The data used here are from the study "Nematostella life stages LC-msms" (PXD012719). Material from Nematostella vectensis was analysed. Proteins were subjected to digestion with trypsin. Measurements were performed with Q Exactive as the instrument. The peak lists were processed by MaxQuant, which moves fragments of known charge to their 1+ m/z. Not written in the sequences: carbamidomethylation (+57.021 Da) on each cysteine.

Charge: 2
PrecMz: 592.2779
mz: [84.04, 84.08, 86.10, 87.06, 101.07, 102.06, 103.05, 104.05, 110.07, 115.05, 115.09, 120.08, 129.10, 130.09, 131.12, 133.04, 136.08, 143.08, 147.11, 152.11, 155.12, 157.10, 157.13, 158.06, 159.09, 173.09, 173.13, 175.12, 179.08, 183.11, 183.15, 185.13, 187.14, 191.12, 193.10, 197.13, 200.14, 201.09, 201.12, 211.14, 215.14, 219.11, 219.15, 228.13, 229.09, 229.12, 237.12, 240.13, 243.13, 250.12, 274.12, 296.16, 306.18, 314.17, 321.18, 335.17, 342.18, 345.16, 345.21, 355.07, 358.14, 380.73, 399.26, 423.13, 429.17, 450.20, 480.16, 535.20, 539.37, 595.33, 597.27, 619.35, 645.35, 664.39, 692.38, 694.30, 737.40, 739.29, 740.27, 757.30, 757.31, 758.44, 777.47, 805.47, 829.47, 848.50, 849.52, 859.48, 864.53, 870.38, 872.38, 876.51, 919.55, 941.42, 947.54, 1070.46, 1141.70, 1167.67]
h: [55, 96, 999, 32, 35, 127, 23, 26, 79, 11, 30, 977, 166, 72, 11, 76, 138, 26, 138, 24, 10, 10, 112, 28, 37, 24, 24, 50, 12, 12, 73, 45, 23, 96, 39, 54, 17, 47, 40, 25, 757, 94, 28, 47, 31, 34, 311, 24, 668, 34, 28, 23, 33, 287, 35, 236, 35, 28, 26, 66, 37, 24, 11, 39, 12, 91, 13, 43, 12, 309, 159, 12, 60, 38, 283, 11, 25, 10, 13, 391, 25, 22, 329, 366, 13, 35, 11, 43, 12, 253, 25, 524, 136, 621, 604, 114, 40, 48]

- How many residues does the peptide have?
  The peptide is 10 residues long.

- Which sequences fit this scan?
  LEALCFDGMK
Conf.: confident
Competing matches: none close

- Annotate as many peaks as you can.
  86.10	imm(L/I)
120.08	imm(F)
215.14	a2
243.13	b2
941.42	y8
757.30	y6
314.17	b3
870.38	y7
335.17	y3
129.10	y1-H2O
597.27	y5
147.11	y1
102.06	imm(E)
1070.46	y9
157.13	AL-CO internal
84.08	imm(K-NH3)
450.20	y4
133.04	imm(C(cam))
130.09	y1-NH3
84.04	imm(E-H2O)
201.09	EA internal
185.13	AL internal
423.13	CFD internal
345.16	ALC internal
274.12	LC internal
104.05	imm(M)
173.09	EA-CO internal
296.16	b3-H2O
480.16	CFDG internal
740.27	y6-NH3
739.29	y6-H2O

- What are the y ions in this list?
  y1, y3, y4, y5, y6, y7, y8 and y9.